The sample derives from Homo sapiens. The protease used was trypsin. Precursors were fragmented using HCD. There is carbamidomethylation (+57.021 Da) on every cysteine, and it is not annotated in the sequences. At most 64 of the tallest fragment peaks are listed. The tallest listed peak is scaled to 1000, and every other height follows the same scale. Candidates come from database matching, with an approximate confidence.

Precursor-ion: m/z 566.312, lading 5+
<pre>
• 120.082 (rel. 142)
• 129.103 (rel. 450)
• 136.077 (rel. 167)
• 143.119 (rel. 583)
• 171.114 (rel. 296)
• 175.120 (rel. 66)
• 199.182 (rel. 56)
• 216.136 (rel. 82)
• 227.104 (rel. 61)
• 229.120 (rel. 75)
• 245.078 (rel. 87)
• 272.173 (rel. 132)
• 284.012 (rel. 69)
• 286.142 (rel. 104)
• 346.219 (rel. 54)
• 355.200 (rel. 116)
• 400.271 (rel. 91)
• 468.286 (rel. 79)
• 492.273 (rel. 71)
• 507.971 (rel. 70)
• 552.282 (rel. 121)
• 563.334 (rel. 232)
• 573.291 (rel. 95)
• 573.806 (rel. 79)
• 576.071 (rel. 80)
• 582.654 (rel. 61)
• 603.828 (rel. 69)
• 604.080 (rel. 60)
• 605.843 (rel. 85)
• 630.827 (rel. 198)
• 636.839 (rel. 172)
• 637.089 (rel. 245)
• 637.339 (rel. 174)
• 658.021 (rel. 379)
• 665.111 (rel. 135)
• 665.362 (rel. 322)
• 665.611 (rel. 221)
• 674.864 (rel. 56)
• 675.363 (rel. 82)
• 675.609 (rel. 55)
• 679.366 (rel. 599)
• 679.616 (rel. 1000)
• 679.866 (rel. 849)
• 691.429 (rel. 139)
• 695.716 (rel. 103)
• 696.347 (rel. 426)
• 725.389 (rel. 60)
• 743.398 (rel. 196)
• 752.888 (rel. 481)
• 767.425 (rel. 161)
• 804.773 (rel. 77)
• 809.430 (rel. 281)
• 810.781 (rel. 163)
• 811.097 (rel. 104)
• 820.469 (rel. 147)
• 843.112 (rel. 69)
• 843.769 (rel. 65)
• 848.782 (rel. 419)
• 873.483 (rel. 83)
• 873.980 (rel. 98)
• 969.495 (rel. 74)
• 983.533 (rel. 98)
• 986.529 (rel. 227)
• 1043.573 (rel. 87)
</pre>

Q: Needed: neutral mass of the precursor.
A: Using (m/z − 1.00728) × 5, the mass is 2826.524 Da.

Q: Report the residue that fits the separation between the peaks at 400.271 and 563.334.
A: The interval measures 163.063 and matches tyrosine (Y), residue mass 163.063.

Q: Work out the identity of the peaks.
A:
- 143.119: a2
- 752.888: y11++
- 696.347: y10++
- 848.782: y20+++
- 658.021: y15+++
- 171.114: b2
- 809.430: y12++
- 563.334: y4
- 986.529: y15++
- 630.827: y9++
- 743.398: b7
- 136.077: immonium Y
- 767.425: y18+++
- 820.469: y6
- 691.429: y5
- 272.173: y2
- 355.200: internal PEK
- 286.142: internal GLD
- 695.716: y16+++
- 983.533: y7
- 873.980: y13++ isotope
- 400.271: y3
- 245.078: internal DE
- 605.843: b11++
- 873.483: y13++
- 216.136: internal SK
- 573.806: y8++
- 468.286: internal KLPE
- 229.120: internal LD
- 492.273: y7++
- 175.120: y1
- 227.104: internal PE
- 582.654: y13+++
- 725.389: b7-H2O
- 346.219: y5++

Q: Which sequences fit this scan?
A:
- LGLDESKLPEKIIMNYYEKYKPR	99%

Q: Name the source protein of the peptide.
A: Probable methyltransferase-like protein 25 (METTL25, Q8N6Q8), residues 518 to 540.

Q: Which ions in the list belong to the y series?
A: y1, y2, y3, y4, y5, y6, y7, y8, y9, y10, y11, y12, y13, y15, y16, y18 and y20.